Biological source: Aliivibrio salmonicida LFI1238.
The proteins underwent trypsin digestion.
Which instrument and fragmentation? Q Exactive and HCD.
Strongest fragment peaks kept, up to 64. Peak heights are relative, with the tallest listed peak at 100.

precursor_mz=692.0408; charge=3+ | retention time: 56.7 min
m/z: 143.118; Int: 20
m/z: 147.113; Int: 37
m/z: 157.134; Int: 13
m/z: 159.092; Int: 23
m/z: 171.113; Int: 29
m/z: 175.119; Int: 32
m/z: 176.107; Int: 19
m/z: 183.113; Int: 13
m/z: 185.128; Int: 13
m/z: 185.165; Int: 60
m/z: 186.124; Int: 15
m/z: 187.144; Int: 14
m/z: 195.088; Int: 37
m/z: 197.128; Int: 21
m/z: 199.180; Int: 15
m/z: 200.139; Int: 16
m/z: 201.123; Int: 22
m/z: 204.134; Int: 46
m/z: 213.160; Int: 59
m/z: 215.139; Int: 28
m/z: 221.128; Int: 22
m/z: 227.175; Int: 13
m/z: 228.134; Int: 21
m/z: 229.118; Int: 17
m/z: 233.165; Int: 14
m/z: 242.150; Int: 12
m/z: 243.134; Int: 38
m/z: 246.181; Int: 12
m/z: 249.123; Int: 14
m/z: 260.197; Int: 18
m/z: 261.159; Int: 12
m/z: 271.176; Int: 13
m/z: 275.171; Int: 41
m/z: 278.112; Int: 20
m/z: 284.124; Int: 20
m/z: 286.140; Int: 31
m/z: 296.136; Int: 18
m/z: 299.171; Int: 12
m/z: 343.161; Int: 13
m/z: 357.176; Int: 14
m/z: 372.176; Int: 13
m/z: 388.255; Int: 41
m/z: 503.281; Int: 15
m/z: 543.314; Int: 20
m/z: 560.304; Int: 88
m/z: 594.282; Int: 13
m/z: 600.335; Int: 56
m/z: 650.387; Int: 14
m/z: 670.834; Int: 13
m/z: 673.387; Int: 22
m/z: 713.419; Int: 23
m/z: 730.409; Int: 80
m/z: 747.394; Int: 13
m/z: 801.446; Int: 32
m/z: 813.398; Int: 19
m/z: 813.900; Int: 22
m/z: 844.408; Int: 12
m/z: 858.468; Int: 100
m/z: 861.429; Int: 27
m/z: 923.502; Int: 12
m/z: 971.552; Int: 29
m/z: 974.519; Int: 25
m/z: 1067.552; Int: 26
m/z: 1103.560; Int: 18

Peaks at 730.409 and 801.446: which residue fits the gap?
gap=71.037; residue=alanine (A); residue mass=71.037

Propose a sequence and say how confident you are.
  VLLEEYNLEIGAGLGDLAGK	99%

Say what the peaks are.
- y1, 147.113
- y2, 204.134
- y3, 275.171
- y4, 388.255
- y5, 503.281
- y6, 560.304
- y7, 673.387
- y8, 730.409
- y9, 801.446
- y10, 858.468
- y11, 971.552
- b2, 213.160
- b6, 747.394
- b7, 861.429
- b8, 974.519
- b9, 1103.560
- y2-H2O, 186.124
- b7-NH3, 844.408
- a2, 185.165
- IG-CO internal, 143.118
- LA-CO internal, 157.134
- IG internal, 171.113
- LA internal, 185.128
- LL-CO internal, 199.180
- NL-CO internal, 200.139
- DL-CO internal, 201.123
- LE-CO internal, 215.139
- LL internal, 227.175
- NL internal, 228.134
- DL internal, 229.118
- IGA internal, 242.150
- LE internal, 243.134
- YN internal, 278.112
- LGD internal, 286.140
- IGAG internal, 299.171
- GLGD internal, 343.161
- NLE internal, 357.176
- LEE internal, 372.176

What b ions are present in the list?
b2, b6, b7, b8 and b9.